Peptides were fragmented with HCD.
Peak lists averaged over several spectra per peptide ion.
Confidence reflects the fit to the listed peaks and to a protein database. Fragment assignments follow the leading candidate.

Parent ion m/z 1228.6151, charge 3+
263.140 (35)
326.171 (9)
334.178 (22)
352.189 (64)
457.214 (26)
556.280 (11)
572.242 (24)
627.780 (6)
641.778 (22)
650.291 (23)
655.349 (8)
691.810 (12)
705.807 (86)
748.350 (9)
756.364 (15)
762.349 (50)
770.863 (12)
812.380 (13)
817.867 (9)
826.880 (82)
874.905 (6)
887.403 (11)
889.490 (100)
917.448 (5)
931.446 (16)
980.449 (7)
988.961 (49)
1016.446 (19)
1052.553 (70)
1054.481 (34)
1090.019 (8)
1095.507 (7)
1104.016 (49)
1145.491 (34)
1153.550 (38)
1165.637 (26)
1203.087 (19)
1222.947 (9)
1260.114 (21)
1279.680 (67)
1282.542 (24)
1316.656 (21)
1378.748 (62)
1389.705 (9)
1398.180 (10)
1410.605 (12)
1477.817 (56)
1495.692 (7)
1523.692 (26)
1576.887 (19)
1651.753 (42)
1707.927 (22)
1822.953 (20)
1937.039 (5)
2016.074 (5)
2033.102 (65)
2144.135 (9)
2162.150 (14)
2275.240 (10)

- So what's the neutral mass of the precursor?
  3682.823 Da, which is the difference m/z − 1.00728 multiplied by 3.

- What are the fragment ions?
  [(889.490, "y8"), (1052.553, "y9"), (1165.637, "y10"), (1279.680, "y11"), (1378.748, "y12"), (1477.817, "y13"), (1576.887, "y14"), (1707.927, "y15"), (1822.953, "y16"), (2033.102, "y18"), (457.214, "b4"), (572.242, "b5"), (756.364, "b7"), (887.403, "b8"), (1016.446, "b9"), (1145.491, "b10"), (1282.542, "b11"), (641.778, "b11 2+"), (1410.605, "b12"), (705.807, "b12 2+"), (1523.692, "b13"), (762.349, "b13 2+"), (1651.753, "b14"), (874.905, "b15 2+"), (931.446, "b16 2+"), (988.961, "b17 2+"), (1054.481, "b18 2+"), (1104.016, "b19 2+"), (1153.550, "b20 2+"), (1203.087, "b21 2+"), (1260.114, "b22 2+"), (1316.656, "b23 2+"), (1398.180, "b24 2+"), (2016.074, "y18-NH3"), (2144.135, "y19-NH3"), (817.867, "b14-NH3 2+"), (980.449, "b17-NH3 2+"), (1095.507, "b19-NH3 2+"), (1495.692, "a13"), (1222.947, "prec-NH3 3+"), (326.171, "int. PID"), (556.280, "int. PIDMV"), (655.349, "int. PIDMVV")]

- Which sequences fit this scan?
  RGQDDAIMEEHQIQPIDMVVVNLYPFAQTVAR
Assignment confidence: 0.99

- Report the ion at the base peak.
  The ion at m/z 889.490 is y8, corresponding to the last 8 residues (PFAQTVAR), charge 1+.